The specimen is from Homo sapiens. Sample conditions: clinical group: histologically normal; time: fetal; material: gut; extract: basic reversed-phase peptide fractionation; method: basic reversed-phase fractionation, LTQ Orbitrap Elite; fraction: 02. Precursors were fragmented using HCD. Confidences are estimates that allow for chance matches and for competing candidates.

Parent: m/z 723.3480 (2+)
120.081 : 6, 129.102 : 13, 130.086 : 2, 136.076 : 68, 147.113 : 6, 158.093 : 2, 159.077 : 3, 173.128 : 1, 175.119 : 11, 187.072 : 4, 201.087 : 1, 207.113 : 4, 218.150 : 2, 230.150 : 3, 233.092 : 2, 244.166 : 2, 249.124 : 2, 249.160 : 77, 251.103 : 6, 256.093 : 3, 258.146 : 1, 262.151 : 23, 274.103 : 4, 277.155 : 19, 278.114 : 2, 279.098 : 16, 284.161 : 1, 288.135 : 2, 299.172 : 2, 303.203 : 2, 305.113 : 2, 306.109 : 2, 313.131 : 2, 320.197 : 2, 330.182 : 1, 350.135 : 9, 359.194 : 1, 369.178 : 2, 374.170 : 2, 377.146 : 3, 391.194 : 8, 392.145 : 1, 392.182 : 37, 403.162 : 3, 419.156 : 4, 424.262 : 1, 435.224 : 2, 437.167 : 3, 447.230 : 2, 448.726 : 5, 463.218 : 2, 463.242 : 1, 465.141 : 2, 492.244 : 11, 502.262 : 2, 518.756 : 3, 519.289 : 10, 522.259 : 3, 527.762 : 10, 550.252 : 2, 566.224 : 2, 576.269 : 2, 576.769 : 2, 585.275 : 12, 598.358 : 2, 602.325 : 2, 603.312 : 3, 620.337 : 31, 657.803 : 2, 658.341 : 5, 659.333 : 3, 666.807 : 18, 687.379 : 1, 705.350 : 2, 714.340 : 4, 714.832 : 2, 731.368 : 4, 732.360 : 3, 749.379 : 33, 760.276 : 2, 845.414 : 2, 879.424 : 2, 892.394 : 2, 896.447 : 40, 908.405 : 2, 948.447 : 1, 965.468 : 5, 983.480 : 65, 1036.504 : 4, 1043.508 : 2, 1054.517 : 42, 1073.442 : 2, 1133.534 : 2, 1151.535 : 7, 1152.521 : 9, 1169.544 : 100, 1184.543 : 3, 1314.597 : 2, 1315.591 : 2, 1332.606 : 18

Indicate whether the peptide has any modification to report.
None.

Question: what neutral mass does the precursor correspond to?
First m/z − 1.00728, then × 2: 1444.681 Da.

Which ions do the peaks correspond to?
- 175.119: y(1)
- 262.151: y(2)
- 391.194: y(3)
- 519.289: y(4)
- 620.337: y(5)
- 749.379: y(6)
- 896.447: y(7)
- 448.726: y(7) 2+
- 983.480: y(8)
- 492.244: y(8) 2+
- 1054.517: y(9)
- 527.762: y(9) 2+
- 1169.544: y(10)
- 585.275: y(10) 2+
- 1332.606: y(11)
- 666.807: y(11) 2+
- 277.155: b(2)
- 392.182: b(3)
- 463.218: b(4)
- 550.252: b(5)
- 1184.543: b(10)
- 158.093: y(1)-NH3
- 502.262: y(4)-NH3
- 602.325: y(5)-H2O
- 603.312: y(5)-NH3
- 731.368: y(6)-H2O
- 732.360: y(6)-NH3
- 879.424: y(7)-NH3
- 965.468: y(8)-H2O
- 1036.504: y(9)-H2O
- 518.756: y(9)-H2O 2+
- 1151.535: y(10)-H2O
- 1152.521: y(10)-NH3
- 576.269: y(10)-H2O 2+
- 1314.597: y(11)-H2O
- 1315.591: y(11)-NH3
- 657.803: y(11)-H2O 2+
- 374.170: b(3)-H2O
- 249.160: a(2)
- 435.224: a(4)
- 522.259: a(5)
- 714.340: prec-H2O 2+
- 714.832: prec-NH3 2+
- 159.077: AS internal
- 187.072: DA internal
- 230.150: TK internal
- 251.103: YD-CO internal
- 256.093: DAS-H2O internal
- 258.146: KE internal
- 274.103: DAS internal
- 279.098: YD internal
- 350.135: YDA internal
- 359.194: ETK internal
- 437.167: YDAS internal
- 120.081: imm F
- 136.076: imm Y
- 576.769: y(10)-H2O 2+ isotope

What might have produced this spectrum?
LYDASFETKESR - 99%

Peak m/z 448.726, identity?
m/z 448.726 represents y(7) 2+, namely the last 7 residues (FETKESR), charge 2+.